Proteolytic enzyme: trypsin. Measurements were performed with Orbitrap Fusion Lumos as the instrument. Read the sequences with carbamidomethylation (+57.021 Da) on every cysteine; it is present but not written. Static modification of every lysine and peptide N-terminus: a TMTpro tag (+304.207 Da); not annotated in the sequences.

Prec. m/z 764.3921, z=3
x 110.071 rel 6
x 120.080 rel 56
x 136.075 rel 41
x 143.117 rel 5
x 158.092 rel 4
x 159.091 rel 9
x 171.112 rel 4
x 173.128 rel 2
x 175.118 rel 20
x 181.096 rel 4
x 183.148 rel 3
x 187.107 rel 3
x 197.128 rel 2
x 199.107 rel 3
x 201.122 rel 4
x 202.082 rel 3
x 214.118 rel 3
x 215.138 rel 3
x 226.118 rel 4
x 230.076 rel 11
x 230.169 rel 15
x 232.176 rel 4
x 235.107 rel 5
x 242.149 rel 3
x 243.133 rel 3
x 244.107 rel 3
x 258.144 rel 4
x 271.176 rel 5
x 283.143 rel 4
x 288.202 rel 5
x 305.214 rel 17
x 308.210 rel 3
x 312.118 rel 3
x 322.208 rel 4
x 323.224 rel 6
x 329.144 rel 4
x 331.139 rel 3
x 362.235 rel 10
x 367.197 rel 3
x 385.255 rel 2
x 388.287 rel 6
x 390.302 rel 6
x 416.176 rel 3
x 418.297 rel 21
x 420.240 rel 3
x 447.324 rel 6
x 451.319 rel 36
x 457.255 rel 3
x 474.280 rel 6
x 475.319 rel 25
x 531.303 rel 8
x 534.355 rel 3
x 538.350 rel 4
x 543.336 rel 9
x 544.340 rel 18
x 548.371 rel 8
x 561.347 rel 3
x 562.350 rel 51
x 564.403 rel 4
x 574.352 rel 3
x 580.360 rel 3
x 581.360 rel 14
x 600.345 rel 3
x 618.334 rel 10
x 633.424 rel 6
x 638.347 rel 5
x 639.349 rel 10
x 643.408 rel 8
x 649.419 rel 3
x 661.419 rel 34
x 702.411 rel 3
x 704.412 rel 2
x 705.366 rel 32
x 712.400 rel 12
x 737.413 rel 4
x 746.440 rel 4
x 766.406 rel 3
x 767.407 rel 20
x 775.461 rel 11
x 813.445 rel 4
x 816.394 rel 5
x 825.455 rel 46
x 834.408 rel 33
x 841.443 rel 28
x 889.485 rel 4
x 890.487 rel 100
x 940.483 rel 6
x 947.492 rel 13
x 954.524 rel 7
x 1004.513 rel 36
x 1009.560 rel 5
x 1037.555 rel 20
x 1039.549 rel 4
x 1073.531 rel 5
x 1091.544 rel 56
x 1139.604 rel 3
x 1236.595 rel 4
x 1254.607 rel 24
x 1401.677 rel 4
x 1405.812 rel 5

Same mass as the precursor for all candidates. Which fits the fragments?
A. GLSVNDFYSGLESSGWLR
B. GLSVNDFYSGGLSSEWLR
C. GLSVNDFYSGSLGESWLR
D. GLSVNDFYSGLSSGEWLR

GLSVNDFYSGLESSGWLR, listed as A. Matching the b and y ions to the spectrum gives 19 for A, 15 for B, 15 for C and 16 for D.

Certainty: 0.99
Fragment annotation: 890.487: b6; 1091.544: y10; 120.080: imm(F); 562.350: b3; 136.075: imm(Y); 1004.513: y9; 661.419: b4; 834.408: y7; 705.366: y6; 475.319: b2; 1254.607: y11; 1037.555: b7; 175.118: y1; 544.340: b3-H2O; 305.214: tag ion; 947.492: y8; 775.461: b5; 230.076: internal ND; 618.334: y5; 362.235: b1; 159.091: imm(W); 531.303: y4; 643.408: b4-H2O; 474.280: y3; 633.424: a4; 447.324: a2; 816.394: y7-H2O; 271.176: y2-NH3; 1073.531: y10-H2O; 1009.560: a7; 143.117: internal GL-CO; 288.202: y2; 158.092: y1-NH3; 171.112: internal GL; 1236.595: y11-H2O; 329.144: internal VND; 1401.677: y12; 201.122: internal LS; 258.144: internal SGL; 187.107: internal SV; 214.118: internal VN; 534.355: a3; 244.107: internal GW; 215.138: internal LE-CO; 202.082: internal ND-CO; 331.139: internal SGW; 457.255: y3-NH3; 416.176: internal SVND; 243.133: internal LE; 173.128: internal LS-CO